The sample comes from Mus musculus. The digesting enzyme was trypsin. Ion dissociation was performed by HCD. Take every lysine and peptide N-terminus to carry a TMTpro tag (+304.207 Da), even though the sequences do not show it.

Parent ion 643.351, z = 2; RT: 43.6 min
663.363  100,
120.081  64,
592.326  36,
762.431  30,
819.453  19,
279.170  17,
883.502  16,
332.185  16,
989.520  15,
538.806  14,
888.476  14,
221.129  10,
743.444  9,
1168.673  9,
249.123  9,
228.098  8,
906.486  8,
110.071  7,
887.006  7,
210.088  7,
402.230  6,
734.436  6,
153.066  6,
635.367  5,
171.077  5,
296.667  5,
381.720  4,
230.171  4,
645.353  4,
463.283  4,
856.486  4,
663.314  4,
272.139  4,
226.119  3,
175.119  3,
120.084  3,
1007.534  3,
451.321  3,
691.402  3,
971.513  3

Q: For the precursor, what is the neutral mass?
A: Take the m/z, subtract 1.00728, multiply what remains by 2, and you get 1284.687 Da.

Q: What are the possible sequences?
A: {"GTEAVGSTFL": "high"}

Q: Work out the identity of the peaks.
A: imm F (120.081), int. TF-CO (221.129), int. TF (249.123), y2+ (279.170), b2+ (463.283), b3+ (592.326), a4+ (635.367), b4-H2O+ (645.353), b4+ (663.363), a5+ (734.436), b5+ (762.431), b6+ (819.453), b7-H2O+ (888.476), b7+ (906.486), b8-H2O+ (989.520), b8+ (1007.534)

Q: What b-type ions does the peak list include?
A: b2, b3, b4, b5, b6, b7 and b8.

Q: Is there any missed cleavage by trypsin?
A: Zero missed sites.

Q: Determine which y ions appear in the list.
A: y2.